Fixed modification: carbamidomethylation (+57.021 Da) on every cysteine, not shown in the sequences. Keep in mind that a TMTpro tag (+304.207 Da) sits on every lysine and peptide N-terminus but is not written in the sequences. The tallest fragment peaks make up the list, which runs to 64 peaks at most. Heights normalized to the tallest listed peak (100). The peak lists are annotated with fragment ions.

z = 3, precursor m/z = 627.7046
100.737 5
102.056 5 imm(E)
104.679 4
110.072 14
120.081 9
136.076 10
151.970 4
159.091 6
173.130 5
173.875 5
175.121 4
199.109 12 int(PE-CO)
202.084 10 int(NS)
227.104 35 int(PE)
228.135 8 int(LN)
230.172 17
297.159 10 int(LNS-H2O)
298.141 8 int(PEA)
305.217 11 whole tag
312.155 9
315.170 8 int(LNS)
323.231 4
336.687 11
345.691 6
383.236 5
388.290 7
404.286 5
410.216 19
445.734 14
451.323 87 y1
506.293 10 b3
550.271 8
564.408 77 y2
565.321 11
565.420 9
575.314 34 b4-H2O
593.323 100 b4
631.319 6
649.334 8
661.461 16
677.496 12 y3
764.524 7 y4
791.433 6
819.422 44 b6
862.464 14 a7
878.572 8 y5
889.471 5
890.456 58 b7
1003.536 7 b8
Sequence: GGSSPEALNSLLK
Posterior probability: 99%
Mods: only the fixed ones
Calculated monoisotopic mass: 1880.0864 Da
Explained intensity: 71%
Backbone bonds with an ion: 9 of 12
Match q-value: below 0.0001

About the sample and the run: Species sampled: Mus musculus. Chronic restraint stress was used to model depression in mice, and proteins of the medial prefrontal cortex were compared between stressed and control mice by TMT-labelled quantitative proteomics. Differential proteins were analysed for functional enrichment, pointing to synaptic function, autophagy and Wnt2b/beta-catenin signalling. Recorded for this sample: material: medial prefrontal cortex. Enzyme: trypsin. Spectra from Orbitrap Fusion Lumos.